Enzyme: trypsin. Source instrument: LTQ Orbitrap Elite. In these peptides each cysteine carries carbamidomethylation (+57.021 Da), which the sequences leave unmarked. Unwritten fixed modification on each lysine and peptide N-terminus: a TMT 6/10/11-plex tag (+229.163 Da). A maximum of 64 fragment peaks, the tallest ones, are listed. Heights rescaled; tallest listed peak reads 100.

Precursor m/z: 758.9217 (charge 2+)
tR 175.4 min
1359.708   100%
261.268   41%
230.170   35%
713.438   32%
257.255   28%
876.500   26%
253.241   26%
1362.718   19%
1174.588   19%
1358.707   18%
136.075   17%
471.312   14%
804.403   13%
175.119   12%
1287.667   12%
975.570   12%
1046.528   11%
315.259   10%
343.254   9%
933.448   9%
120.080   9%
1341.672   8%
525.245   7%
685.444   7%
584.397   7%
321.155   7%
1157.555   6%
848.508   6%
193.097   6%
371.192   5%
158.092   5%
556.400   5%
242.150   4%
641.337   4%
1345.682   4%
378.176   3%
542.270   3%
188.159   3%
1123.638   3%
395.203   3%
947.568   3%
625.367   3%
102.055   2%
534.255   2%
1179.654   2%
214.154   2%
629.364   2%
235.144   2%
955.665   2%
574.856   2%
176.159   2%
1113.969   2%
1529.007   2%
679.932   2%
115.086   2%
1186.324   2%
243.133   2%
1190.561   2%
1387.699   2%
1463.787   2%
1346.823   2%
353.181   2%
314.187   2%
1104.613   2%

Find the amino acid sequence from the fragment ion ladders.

The 2+ precursor at m/z 758.9217 corresponds to a neutral mass of 1515.829 Da.

The y ions, taken from the C-terminus, build up from water plus a proton (19.018):
y1 175.119: +156.101 = R
y3 395.203: +220.084 = tentatively G + Y, order unknown
y4 542.270: +147.067 = F
y5 641.337: +99.067 = V
y6 804.403: +163.066 = Y
y7 933.448: +129.045 = E
y8 1046.528: +113.080 = L/I
y9 1174.588: +128.060 = Q
Last y ion to whole peptide (MH+): 342.25 = L/I with the terminal +229.16

b series from the N-terminal end, starting value H+ (1.007):
b1 343.254: +342.247 = L/I with the terminal +229.16
b2 471.312: +128.058 = Q
b3 584.397: +113.085 = L/I
b4 713.438: +129.041 = E
b5 876.500: +163.062 = Y
b6 975.570: +99.070 = V
b8 1179.654: +204.084 = tentatively F + G, order unknown
MH+ - H2O - last b ion: 319.17 = tentatively R + Y, order unknown

Across the two ladders, b 1179.654 to the complement of y 395.203: 57.01 = G
Across the two ladders, b 1179.654 to the complement of y 175.119: 163.07 = Y

LQLEYVFGYR is the matched peptide, and its calculated mass is 1515.829 Da. These steps cannot tell L from I.

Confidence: very high, 99%
Interpreted peaks: 175.119 (y1); 395.203 (y3); 542.270 (y4); 641.337 (y5); 804.403 (y6); 933.448 (y7); 1046.528 (y8); 1174.588 (y9); 343.254 (b1); 471.312 (b2); 584.397 (b3); 713.438 (b4); 876.500 (b5); 975.570 (b6); 1179.654 (b8); 158.092 (y1-17); 321.155 (y2-17); 378.176 (y3-17); 525.245 (y4-17); 1157.555 (y9-17); 315.259 (a1); 556.400 (a3); 685.444 (a4); 848.508 (a5); 214.154 (int(QL-28)); 242.150 (int(QL)); 243.133 (int(LE)); 353.181 (int(QLE-18)); 371.192 (int(QLE)); 534.255 (int(QLEY)); 102.055 (imm(E)); 120.080 (imm(F)); 136.075 (imm(Y)); 230.170 (intact tag)